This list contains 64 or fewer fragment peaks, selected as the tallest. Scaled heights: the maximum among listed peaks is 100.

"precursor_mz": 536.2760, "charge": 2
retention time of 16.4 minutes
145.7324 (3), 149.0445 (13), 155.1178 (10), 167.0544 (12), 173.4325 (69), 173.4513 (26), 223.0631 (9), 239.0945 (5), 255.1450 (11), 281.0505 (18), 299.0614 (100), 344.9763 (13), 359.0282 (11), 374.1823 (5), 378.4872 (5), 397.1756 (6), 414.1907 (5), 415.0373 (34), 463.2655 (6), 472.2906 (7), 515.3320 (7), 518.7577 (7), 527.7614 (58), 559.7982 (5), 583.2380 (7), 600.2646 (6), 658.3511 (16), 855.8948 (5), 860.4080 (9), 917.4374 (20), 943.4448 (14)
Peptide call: (+26.02)-KGSDGEISPR
Certainty: 40%
Runners-up: something unlisted - 60%
Ions assigned:
prec-NH3++	527.7614
y9	917.4374
y6	658.3511
y2-NH3	255.1450
b1	155.1178
y8	860.4080
b6-NH3	583.2380
y4	472.2906
b6	600.2646
b4-NH3	397.1756
b4	414.1907

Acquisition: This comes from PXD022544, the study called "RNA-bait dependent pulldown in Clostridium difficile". The sample material stems from Clostridioides difficile 630. Experimental condition: strain: 630; material: cell lysate; extract: RNA-bait pull-down eluate (streptavidin beads). Enzyme: trypsin. Instrument = Orbitrap Fusion; fragmentation = HCD.